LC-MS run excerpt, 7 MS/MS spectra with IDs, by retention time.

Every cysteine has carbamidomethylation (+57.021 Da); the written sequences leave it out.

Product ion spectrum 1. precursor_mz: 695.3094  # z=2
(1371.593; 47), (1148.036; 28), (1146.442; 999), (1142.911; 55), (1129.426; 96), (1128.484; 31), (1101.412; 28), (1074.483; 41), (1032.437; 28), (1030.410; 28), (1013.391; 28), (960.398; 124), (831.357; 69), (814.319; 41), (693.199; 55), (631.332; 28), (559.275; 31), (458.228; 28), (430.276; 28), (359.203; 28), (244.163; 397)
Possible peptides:
1) RTAEEEDEADPK (confidence 0.90)
Modified residues: none | Matched intensity: 80% | Protein: Parathymosin (Ptms, Q9D0J8) | Precursor neutral mass: 1388.604 Da
Assigned peaks:
(1371.593; 47) (?), (1148.036; 28) (?), (1146.442; 999) (b(10)), (1142.911; 55) (?), (1129.426; 96) (b(10)-NH3), (1128.484; 31) (?), (1101.412; 28) (?), (1074.483; 41) (?), (1032.437; 28) (?), (1030.410; 28) (?), (1013.391; 28) (?), (960.398; 124) (b(8)), (831.357; 69) (b(7)), (814.319; 41) (b(7)-NH3), (693.199; 55) (?), (631.332; 28) (?), (559.275; 31) (y(5)), (458.228; 28) (b(4)), (430.276; 28) (?), (359.203; 28) (?), (244.163; 397) (y(2))

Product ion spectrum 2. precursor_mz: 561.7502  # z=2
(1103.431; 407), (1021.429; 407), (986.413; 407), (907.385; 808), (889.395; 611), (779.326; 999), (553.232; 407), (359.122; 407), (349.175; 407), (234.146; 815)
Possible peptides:
1) TNQDDSLDSK (confidence 0.90)
Modified residues: none | Matched intensity: 68% | Protein: Protein sel-1 homolog 1 (Sel1l, Q9Z2G6) | Precursor neutral mass: 1121.486 Da
Assigned peaks:
(1103.431; 407) (?), (1021.429; 407) (y(9)), (986.413; 407) (?), (907.385; 808) (y(8)), (889.395; 611) (y(8)-H2O), (779.326; 999) (?), (553.232; 407) (precursor-NH3++), (359.122; 407) (internal QDD), (349.175; 407) (y(3)), (234.146; 815) (y(2))

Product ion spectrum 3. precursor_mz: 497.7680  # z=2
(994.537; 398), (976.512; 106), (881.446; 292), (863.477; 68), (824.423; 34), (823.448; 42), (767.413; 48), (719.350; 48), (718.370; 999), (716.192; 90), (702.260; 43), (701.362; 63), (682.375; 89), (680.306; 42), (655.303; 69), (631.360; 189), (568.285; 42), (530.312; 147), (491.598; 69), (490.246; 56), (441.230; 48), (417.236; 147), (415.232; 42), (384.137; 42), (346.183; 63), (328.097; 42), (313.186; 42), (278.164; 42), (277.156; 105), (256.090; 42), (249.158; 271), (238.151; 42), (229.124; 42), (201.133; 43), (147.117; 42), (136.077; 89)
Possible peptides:
1) IYSTLAGNR (confidence 0.99)
Modified residues: none | Matched intensity: 65% | Protein: Electrogenic aspartate/glutamate antiporter SLC25A13, mitochondrial (Slc25a13, Q9QXX4) | Precursor neutral mass: 993.521 Da
Assigned peaks:
(994.537; 398) (precursor), (976.512; 106) (?), (881.446; 292) (y(8)), (863.477; 68) (?), (824.423; 34) (?), (823.448; 42) (?), (767.413; 48) (?), (719.350; 48) (?), (718.370; 999) (y(7)), (716.192; 90) (?), (702.260; 43) (?), (701.362; 63) (y(7)-NH3), (682.375; 89) (?), (680.306; 42) (?), (655.303; 69) (?), (631.360; 189) (y(6)), (568.285; 42) (?), (530.312; 147) (y(5)), (491.598; 69) (?), (490.246; 56) (?), (441.230; 48) (y(8)++), (417.236; 147) (?), (415.232; 42) (?), (384.137; 42) (?), (346.183; 63) (y(3)), (328.097; 42) (?), (313.186; 42) (?), (278.164; 42) (?), (277.156; 105) (b(2)), (256.090; 42) (?), (249.158; 271) (a(2)), (238.151; 42) (?), (229.124; 42) (?), (201.133; 43) (?), (147.117; 42) (?), (136.077; 89) (imm Y)

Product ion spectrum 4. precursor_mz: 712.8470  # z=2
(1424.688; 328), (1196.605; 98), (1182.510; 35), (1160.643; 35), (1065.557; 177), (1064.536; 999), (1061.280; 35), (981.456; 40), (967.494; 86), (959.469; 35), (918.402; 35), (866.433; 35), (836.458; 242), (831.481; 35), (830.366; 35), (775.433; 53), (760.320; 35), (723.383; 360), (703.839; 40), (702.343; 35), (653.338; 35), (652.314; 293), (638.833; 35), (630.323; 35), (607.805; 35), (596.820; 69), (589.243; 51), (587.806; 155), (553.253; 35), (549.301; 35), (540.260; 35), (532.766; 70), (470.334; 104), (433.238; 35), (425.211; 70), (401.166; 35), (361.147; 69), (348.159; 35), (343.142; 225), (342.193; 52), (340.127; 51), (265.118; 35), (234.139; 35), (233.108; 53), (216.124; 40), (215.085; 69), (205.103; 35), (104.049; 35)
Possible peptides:
1) MTQPMIAPYSASK (confidence 0.90)
Modified residues: none | Matched intensity: 59% | Protein: 11-beta-hydroxysteroid dehydrogenase 1 (Hsd11b1, P50172) | Precursor neutral mass: 1423.679 Da
Assigned peaks:
(1424.688; 328) (precursor), (1196.605; 98) (?), (1182.510; 35) (?), (1160.643; 35) (?), (1065.557; 177) (?), (1064.536; 999) (y(10)), (1061.280; 35) (?), (981.456; 40) (?), (967.494; 86) (y(9)), (959.469; 35) (?), (918.402; 35) (?), (866.433; 35) (?), (836.458; 242) (y(8)), (831.481; 35) (?), (830.366; 35) (?), (775.433; 53) (?), (760.320; 35) (?), (723.383; 360) (?), (703.839; 40) (precursor-H2O++), (702.343; 35) (b(6)), (653.338; 35) (?), (652.314; 293) (y(6)), (638.833; 35) (?), (630.323; 35) (?), (607.805; 35) (?), (596.820; 69) (?), (589.243; 51) (b(5)), (587.806; 155) (y(11)-H2O++), (553.253; 35) (?), (549.301; 35) (?), (540.260; 35) (?), (532.766; 70) (y(10)++), (470.334; 104) (?), (433.238; 35) (?), (425.211; 70) (?), (401.166; 35) (?), (361.147; 69) (b(3)), (348.159; 35) (?), (343.142; 225) (b(3)-H2O), (342.193; 52) (?), (340.127; 51) (?), (265.118; 35) (?), (234.139; 35) (y(2)), (233.108; 53) (?), (216.124; 40) (?), (215.085; 69) (b(2)-H2O), (205.103; 35) (a(2)), (104.049; 35) (?)

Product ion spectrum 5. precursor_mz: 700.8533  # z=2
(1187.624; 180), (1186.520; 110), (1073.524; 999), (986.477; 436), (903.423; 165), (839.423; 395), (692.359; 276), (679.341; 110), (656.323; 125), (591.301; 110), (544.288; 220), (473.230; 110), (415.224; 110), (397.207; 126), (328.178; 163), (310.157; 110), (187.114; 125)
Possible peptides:
1) DVISFFTTSVER (confidence 0.90)
Modified residues: none | Matched intensity: 66% | Protein: Cytochrome P450 3A13 (Cyp3a13, Q64464) | Precursor neutral mass: 1399.692 Da
Assigned peaks:
(1187.624; 180) (?), (1186.520; 110) (?), (1073.524; 999) (y(9)), (986.477; 436) (y(8)), (903.423; 165) (?), (839.423; 395) (y(7)), (692.359; 276) (y(6)), (679.341; 110) (?), (656.323; 125) (?), (591.301; 110) (y(5)), (544.288; 220) (?), (473.230; 110) (y(4)-NH3), (415.224; 110) (b(4)), (397.207; 126) (b(4)-H2O), (328.178; 163) (?), (310.157; 110) (?), (187.114; 125) (?)

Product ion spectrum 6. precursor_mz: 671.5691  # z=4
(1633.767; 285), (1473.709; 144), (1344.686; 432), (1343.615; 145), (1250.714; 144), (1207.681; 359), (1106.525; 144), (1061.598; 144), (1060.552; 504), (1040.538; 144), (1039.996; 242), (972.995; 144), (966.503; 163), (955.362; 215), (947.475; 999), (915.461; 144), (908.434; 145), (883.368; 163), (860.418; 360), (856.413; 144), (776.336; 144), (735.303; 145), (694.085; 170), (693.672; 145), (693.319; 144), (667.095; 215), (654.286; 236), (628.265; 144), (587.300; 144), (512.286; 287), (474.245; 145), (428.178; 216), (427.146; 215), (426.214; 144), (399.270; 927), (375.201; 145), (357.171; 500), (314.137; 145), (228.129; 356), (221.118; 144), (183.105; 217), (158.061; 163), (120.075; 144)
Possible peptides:
1) NIETFAM(+15.99)NICEHFLSSFNHVTR (confidence 0.90)
Modified residues: oxidation on M7 | Matched intensity: 34% | Protein: Uricase (Uox, P25688) | Precursor neutral mass: 2682.247 Da
Assigned peaks:
(1633.767; 285) (y(13)), (1473.709; 144) (y(12)), (1344.686; 432) (y(11)), (1343.615; 145) (?), (1250.714; 144) (?), (1207.681; 359) (?), (1106.525; 144) (?), (1061.598; 144) (?), (1060.552; 504) (y(9)), (1040.538; 144) (?), (1039.996; 242) (y(17)++), (972.995; 144) (?), (966.503; 163) (?), (955.362; 215) (?), (947.475; 999) (y(8)), (915.461; 144) (?), (908.434; 145) (?), (883.368; 163) (?), (860.418; 360) (?), (856.413; 144) (?), (776.336; 144) (?), (735.303; 145) (?), (694.085; 170) (?), (693.672; 145) (?), (693.319; 144) (?), (667.095; 215) (?), (654.286; 236) (?), (628.265; 144) (?), (587.300; 144) (?), (512.286; 287) (y(4)), (474.245; 145) (y(8)++), (428.178; 216) (?), (427.146; 215) (?), (426.214; 144) (?), (399.270; 927) (?), (375.201; 145) (?), (357.171; 500) (b(3)), (314.137; 145) (?), (228.129; 356) (?), (221.118; 144) (?), (183.105; 217) (?), (158.061; 163) (?), (120.075; 144) (?)

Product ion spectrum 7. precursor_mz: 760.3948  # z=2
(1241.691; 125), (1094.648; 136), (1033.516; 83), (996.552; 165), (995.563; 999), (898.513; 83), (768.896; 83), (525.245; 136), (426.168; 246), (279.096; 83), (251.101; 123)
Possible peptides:
1) DYFVPQLYSFLK (confidence 0.90)
Modified residues: none | Matched intensity: 73% | Protein: Inter-alpha-trypsin inhibitor heavy chain H2 (Itih2, Q61703) | Precursor neutral mass: 1518.775 Da
Assigned peaks:
(1241.691; 125) (y(10)), (1094.648; 136) (?), (1033.516; 83) (?), (996.552; 165) (?), (995.563; 999) (y(8)), (898.513; 83) (y(7)), (768.896; 83) (?), (525.245; 136) (?), (426.168; 246) (b(3)), (279.096; 83) (b(2)), (251.101; 123) (a(2))

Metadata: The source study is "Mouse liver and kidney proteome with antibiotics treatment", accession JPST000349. This one is from Mus musculus. Protease used: trypsin. Instrument for these spectra: TripleTOF 5600.